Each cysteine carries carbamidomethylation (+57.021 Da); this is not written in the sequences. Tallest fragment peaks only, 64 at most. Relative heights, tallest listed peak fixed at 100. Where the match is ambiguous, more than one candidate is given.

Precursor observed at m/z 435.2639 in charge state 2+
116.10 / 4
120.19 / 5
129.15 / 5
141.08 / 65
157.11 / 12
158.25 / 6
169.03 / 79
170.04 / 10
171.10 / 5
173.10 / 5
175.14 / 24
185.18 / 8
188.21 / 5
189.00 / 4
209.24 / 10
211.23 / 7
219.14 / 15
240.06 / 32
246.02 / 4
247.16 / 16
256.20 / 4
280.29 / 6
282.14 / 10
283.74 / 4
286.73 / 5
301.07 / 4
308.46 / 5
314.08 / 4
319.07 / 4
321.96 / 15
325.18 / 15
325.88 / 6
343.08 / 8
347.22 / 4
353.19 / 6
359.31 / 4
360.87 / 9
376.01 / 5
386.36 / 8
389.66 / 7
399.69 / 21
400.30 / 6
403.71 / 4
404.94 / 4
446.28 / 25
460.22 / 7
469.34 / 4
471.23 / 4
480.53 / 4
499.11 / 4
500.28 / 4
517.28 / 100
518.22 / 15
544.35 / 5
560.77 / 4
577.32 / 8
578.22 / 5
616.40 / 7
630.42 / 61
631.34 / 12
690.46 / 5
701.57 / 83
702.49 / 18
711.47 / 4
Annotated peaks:
- y1, 175.14
- y3, 359.31
- y4, 446.28
- y5, 517.28
- y6, 630.42
- y7, 701.57
- y8++, 399.69
- b2, 169.03
- b3, 240.06
- b4, 353.19
- y1-H2O, 157.11
- y5-NH3, 500.28
- a2, 141.08
- y5 isotope, 518.22
- y6 isotope, 631.34
- y7 isotope, 702.49
Potential peptides:
1. APAIASALR	99%
PTMs: none
Formula: C38H68N12O11
Explained intensity: 65%
Neutral mass: 868.513 Da

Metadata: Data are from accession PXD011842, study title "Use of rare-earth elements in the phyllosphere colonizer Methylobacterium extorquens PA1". Sample origin: Methylorubrum extorquens PA1. Recorded for this sample: strain: PA1; material: bacterial cells. Proteins were digested with trypsin. For these measurements the instrument was Orbitrap Fusion and fragmentation was done by HCD. Low-resolution MS/MS; allow 0.5 m/z on fragment masses.